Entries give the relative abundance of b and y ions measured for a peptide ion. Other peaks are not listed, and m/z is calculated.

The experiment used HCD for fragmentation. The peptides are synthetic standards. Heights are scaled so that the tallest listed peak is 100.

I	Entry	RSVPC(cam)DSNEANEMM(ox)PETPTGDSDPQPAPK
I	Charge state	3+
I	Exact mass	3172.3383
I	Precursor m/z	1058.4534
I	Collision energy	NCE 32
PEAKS
244.1656 : 35 (y2)
343.2088 : 51 (b3)
412.2554 : 42 (y4)
523.2220 : 9 (b9²⁺)
605.2910 : 15 (y12²⁺)
637.3668 : 100 (y6)
655.8148 : 7 (y13²⁺)
680.2833 : 36 (b12²⁺)
715.3192 : 26 (b6)
745.8036 : 5 (b13²⁺)
768.8625 : 12 (y15²⁺)
802.3512 : 6 (b7)
839.4258 : 12 (y8)
916.3942 : 10 (b8)
1011.4742 : 12 (y10)
1045.4368 : 22 (b9)
1112.5219 : 12 (y11)
1116.4739 : 24 (b10)
1209.5746 : 65 (y12)
1230.5167 : 17 (b11)
1310.6223 : 14 (y13)
1359.5593 : 18 (b12)
1490.5999 : 10 (b13)
1536.7177 : 36 (y15)
1637.6353 : 10 (b14)

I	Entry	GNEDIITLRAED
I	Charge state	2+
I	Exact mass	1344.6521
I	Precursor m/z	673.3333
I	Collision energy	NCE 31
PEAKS
134.0448 : 2 (y1)
172.0717 : 24 (b2)
301.1143 : 11 (b3)
416.1412 : 26 (b4)
490.2256 : 21 (y4)
529.2253 : 18 (b5)
603.3097 : 20 (y5)
642.3093 : 3 (b6)
704.3574 : 77 (y6)
817.4414 : 100 (y7)
930.5255 : 22 (y8)
1012.5422 : 5 (b9)
1045.5524 : 25 (y9)
1083.5793 : 2 (b10)
1174.5950 : 7 (y10)

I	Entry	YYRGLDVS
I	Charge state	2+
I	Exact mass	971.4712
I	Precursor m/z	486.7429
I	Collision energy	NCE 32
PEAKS
106.0499 : 16 (y1)
205.1183 : 4 (y2)
384.6874 : 8 (b6²⁺)
483.2350 : 3 (b3)
540.2565 : 1 (b4)
646.3519 : 3 (y6)
653.3406 : 4 (b5)
768.3675 : 100 (b6)
809.4152 : 3 (y7)
867.4359 : 8 (b7)

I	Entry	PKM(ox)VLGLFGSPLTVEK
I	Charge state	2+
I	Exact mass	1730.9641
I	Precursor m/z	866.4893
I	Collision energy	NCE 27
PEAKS
147.1128 : 11 (y1)
226.1550 : 50 (b2)
276.1554 : 21 (y2)
373.1904 : 27 (b3)
375.2238 : 12 (y3)
472.2588 : 30 (b4)
476.2715 : 18 (y4)
585.3429 : 59 (b5)
642.3643 : 14 (b6)
686.4083 : 39 (y6)
728.9153 : 2 (b14²⁺)
753.9155 : 2 (y14²⁺)
755.4484 : 32 (b7)
773.4404 : 14 (y7)
793.4365 : 7 (b15²⁺)
817.9630 : 16 (y15²⁺)
830.4618 : 52 (y8)
902.5168 : 21 (b8)
959.5383 : 7 (b9)
977.5302 : 61 (y9)
1046.5703 : 12 (b10)
1090.6143 : 18 (y10)
1147.6357 : 100 (y11)
1256.7072 : 4 (b12)
1260.7198 : 46 (y12)
1357.7548 : 4 (b13)
1359.7882 : 23 (y13)
1456.8232 : 5 (b14)
1506.8236 : 16 (y14)
1585.8658 : 2 (b15)

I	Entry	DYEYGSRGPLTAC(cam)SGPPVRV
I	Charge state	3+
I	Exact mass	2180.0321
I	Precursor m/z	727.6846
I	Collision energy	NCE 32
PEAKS
235.6579 : 1 (y4²⁺)
274.1874 : 8 (y2)
279.0975 : 84 (b2)
284.1843 : 33 (y5²⁺)
312.6950 : 3 (y6²⁺)
373.2558 : 2 (y3)
408.1401 : 45 (b3)
436.2263 : 8 (y8²⁺)
464.6934 : 1 (b8²⁺)
470.3085 : 24 (y4)
513.2198 : 2 (b9²⁺)
567.3613 : 60 (y5)
569.7618 : 2 (b10²⁺)
571.2035 : 2 (b4)
620.2856 : 4 (b11²⁺)
624.3828 : 60 (y6)
627.3372 : 2 (y12²⁺)
711.4148 : 70 (y7)
733.8984 : 5 (y14²⁺)
777.4145 : 12 (y15²⁺)
805.9252 : 82 (y16²⁺)
871.4454 : 43 (y8)
887.4568 : 100 (y17²⁺)
928.3795 : 6 (b8)
942.4825 : 19 (y9)
951.9781 : 65 (y18²⁺)
1033.5099 : 1 (y19²⁺)
1043.5303 : 10 (y10)
1138.5164 : 9 (b10)
1156.6143 : 1 (y11)
1239.5641 : 4 (b11)

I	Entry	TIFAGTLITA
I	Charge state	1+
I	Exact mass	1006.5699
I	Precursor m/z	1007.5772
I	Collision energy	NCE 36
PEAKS
191.1026 : 8 (y2)
215.1390 : 100 (b2)
362.2074 : 42 (b3)
433.2445 : 12 (b4)
490.2660 : 13 (b5)
591.3137 : 7 (b6)
704.3978 : 2 (b7)